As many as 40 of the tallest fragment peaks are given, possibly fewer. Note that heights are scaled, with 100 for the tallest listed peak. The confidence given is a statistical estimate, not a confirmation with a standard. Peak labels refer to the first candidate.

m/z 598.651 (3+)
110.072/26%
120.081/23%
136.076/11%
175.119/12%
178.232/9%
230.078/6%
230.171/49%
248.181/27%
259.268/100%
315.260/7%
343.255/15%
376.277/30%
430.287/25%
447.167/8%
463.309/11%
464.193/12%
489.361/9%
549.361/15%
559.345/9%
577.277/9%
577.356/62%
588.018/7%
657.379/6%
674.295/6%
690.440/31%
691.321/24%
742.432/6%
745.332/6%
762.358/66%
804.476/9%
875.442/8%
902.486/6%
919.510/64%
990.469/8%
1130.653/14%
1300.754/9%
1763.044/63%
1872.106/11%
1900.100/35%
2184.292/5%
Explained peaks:
175.119,y1 +R
464.193,y3 +C[Carbamidomethyl]E
577.277,y4 +I
691.321,y5 +N
762.358,y6 +A
875.442,y7 +I
990.469,y8 +D
343.255,b1 +[TMT6plex]-I
430.287,b2 +S
577.356,b3 +F
690.440,b4 +I
804.476,b5 +N
919.510,b6 +D
447.167,y3-NH3
674.295,y5-NH3
745.332,y6-NH3
559.345,b3-H2O
902.486,b6-NH3
315.260,a1
549.361,a3
230.078,ND internal
120.081,Imm-F
230.171,intact tag
Interpretation: [TMT6plex]-ISFINDIANIC[Carbamidomethyl]ER 99%
Mods: a TMT 6/10/11-plex tag on the N-terminus and carbamidomethylation on C11
Calculated monoisotopic mass: 1792.9345 Da
Bonds covered: 11 of 12
Species: Bacillus subtilis
Observed mass: 1792.931 Da
Order taken from the database: C11-E12

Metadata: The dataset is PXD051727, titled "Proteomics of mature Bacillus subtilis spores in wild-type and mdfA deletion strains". Organism of origin: Bacillus subtilis PY79. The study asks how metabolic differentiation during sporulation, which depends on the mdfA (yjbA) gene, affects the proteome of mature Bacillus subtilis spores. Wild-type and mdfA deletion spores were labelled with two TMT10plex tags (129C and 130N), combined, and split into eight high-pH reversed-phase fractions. Sample conditions: strain: PY79; material: mature spores; extract: high pH reversed-phase peptide fraction; fraction: 6. Digest: trypsin. Tandem mass spectra were obtained on Orbitrap Fusion.